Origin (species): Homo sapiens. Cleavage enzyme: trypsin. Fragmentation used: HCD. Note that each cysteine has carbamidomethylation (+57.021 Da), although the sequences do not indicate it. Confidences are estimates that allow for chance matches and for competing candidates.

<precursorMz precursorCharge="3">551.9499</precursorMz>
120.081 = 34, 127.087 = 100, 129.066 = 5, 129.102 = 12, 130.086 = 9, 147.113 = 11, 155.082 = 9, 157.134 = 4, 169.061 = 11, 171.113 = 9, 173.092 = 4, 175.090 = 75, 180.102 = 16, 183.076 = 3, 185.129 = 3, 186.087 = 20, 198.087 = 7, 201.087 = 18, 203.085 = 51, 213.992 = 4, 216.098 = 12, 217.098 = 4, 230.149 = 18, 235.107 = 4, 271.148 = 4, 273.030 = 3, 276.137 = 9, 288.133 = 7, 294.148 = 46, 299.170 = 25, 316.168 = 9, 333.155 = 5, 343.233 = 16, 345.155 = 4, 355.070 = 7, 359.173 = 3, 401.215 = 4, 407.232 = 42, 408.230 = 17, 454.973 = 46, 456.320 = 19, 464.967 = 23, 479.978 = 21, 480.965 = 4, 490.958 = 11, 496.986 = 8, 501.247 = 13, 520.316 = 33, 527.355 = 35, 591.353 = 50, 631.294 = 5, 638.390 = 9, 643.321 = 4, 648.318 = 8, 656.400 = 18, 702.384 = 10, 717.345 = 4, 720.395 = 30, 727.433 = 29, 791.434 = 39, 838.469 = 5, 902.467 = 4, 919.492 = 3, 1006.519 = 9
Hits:
1. AMLGQFSQAEALLM[+15.9949]K | secure, 99%
Molecular formula: C72H120N18O22S2
Error: +0.8 ppm
Share of listed intensity explained: 70%
Bond coverage: 12 of 14
Neutral mass: 1652.828 Da
Stretches of unproven order: A1-M2, G4-Q5
Matched peaks: imm F 120.08 | y1-H2O 129.10 | y1-NH3 130.09 | y1 147.11 | int AL-CO 157.13 | int LG 171.11 | int AE-CO 173.09 | a2 175.09 | int AE-H2O 183.08 | int AL 185.13 | int GQ 186.09 | int SQ-H2O 198.09 | int AE 201.09 | b2 203.09 | int SQ 216.10 | int FS-H2O 217.10 | y2-CH4SO 230.15 | int FS 235.11 | y2-H2O 276.14 | y2 294.15 | int LGQ 299.17 | b3 316.17 | int GQF 333.16 | y3-CH4SO 343.23 | y3 407.23 | y4-CH4SO 456.32 | b5 501.25 | y4 520.32 | y5-CH4SO 527.36 | y5 591.35 | b6-NH3 631.29 | b6 648.32 | y6-CH4SO 656.40 | y6-H2O 702.38 | y6 720.40 | y7-CH4SO 727.43 | y7 791.43 | y8-NH3 902.47 | y8 919.49 | y9 1006.52